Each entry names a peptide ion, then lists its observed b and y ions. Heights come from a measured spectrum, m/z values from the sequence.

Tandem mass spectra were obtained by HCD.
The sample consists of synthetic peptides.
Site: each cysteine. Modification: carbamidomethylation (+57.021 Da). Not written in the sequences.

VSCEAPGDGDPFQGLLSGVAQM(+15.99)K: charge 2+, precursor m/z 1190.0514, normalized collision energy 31
```
147.113 , 10.0 (y1)
187.108 , 7.0 (b2)
294.148 , 44.0 (y2)
347.138 , 15.0 (b3)
422.207 , 14.0 (y3)
476.181 , 28.0 (b4)
493.244 , 75.0 (y4)
547.218 , 44.0 (b5)
592.312 , 8.0 (y5)
644.271 , 5.0 (b6)
649.334 , 45.0 (y6)
696.371 , 6.0 (y13++)
736.366 , 76.0 (y7)
816.319 , 4.0 (b8)
849.450 , 47.0 (y8)
916.946 , 100.0 (y18++)
952.465 , 12.0 (y19++)
962.534 , 11.0 (y9)
988.368 , 11.0 (b10)
1019.555 , 49.0 (y10)
1147.614 , 12.0 (y11)
1391.735 , 94.0 (y13)
1506.762 , 5.0 (y14)
1530.653 , 4.0 (b15)
1563.784 , 14.0 (y15)
1832.885 , 40.0 (y18)
```

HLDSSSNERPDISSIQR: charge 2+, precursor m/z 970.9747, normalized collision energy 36
```
175.119 , 60.0 (y1)
251.150 , 100.0 (b2)
303.178 , 7.0 (y2)
366.177 , 16.0 (b3)
416.262 , 6.0 (y3)
453.209 , 6.0 (b4)
503.294 , 8.0 (y4)
536.299 , 8.0 (y9++)
540.241 , 4.0 (b5)
590.326 , 15.0 (y5)
619.773 , 3.0 (b11++)
627.273 , 3.0 (b6)
657.842 , 3.0 (y11++)
701.358 , 3.0 (y12++)
703.410 , 75.0 (y6)
719.831 , 3.0 (b13++)
741.316 , 3.0 (b7)
744.874 , 3.0 (y13++)
763.348 , 3.0 (b14++)
788.390 , 92.0 (y14++)
845.903 , 16.0 (y15++)
870.359 , 8.0 (b8)
902.445 , 8.0 (y16++)
915.489 , 45.0 (y8)
1026.460 , 7.0 (b9)
1071.591 , 4.0 (y9)
1238.540 , 32.0 (b11)
1638.772 , 2.0 (b15)
1690.799 , 11.0 (y15)
1766.830 , 6.0 (b16)
```

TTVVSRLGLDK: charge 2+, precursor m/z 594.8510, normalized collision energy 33
```
147.113 , 38.0 (y1)
203.103 , 71.0 (b2)
262.140 , 30.0 (y2)
302.171 , 19.0 (b3)
375.224 , 5.0 (y3)
394.735 , 2.0 (y7++)
401.239 , 4.0 (b4)
432.245 , 10.0 (y4)
444.269 , 16.0 (y8++)
493.803 , 70.0 (y9++)
544.327 , 44.0 (y10++)
545.329 , 9.0 (y5)
644.373 , 9.0 (b6)
701.430 , 9.0 (y6)
757.457 , 4.0 (b7)
788.462 , 65.0 (y7)
814.478 , 6.0 (b8)
887.531 , 100.0 (y8)
927.562 , 15.0 (b9)
986.599 , 74.0 (y9)
1042.589 , 25.0 (b10)
1087.647 , 6.0 (y10)
```